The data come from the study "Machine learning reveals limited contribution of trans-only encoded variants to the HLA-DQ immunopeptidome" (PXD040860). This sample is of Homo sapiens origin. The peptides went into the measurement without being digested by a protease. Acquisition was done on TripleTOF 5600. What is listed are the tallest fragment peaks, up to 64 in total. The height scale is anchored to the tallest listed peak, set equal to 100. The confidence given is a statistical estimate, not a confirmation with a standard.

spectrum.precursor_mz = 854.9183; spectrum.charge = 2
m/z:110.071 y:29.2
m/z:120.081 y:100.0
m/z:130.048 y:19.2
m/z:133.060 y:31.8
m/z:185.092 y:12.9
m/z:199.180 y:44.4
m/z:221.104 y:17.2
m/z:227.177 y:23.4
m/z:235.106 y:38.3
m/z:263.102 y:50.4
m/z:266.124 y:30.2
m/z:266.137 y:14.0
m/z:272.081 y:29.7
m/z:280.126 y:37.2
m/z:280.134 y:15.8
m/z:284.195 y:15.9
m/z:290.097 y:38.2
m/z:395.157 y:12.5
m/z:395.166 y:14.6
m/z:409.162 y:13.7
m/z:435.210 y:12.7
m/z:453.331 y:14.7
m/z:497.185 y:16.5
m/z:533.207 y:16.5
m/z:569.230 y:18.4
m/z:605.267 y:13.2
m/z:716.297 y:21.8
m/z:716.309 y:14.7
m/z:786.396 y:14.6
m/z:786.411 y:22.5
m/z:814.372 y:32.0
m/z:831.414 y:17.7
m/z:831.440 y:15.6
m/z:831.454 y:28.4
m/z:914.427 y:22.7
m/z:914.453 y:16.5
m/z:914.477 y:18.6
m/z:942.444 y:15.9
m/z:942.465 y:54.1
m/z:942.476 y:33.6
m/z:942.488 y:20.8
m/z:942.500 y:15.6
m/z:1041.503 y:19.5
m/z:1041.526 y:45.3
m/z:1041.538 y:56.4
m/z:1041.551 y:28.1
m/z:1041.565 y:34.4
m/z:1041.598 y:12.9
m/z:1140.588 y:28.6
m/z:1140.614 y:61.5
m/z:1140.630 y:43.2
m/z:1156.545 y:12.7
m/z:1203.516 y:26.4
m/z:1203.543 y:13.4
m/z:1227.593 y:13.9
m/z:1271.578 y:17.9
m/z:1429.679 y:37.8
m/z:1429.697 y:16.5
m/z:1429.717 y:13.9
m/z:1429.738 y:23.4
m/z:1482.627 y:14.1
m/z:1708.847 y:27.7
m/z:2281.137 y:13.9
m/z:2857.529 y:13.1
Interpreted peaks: 133.060 [y1], 280.126 [y2], 395.157 [y3], 569.230 [y5], 1482.627 [y13], 227.177 [b2], 284.195 [b3], 942.465 [b8], 1041.538 [b9], 1140.614 [b10], 1227.593 [b11], 1429.697 [b13], 263.102 [y2-NH3], 199.180 [a2], 914.477 [a8], 290.097 [internal SSD], 395.166 [internal EHQ], 110.071 [imm(H)], 120.081 [imm(F)]
Candidate peptides:
* ILGYTEHQVVSSDFN (99%)
Modified residues: none
Theoretical neutral mass: 1707.8104 Da
Precursor mass error: +6.8 ppm
Intensity explained: 40%
Cleavages seen: 9 of 14
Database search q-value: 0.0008
Measured neutral mass: 1707.822 Da
Order taken from the database: Y4-Q8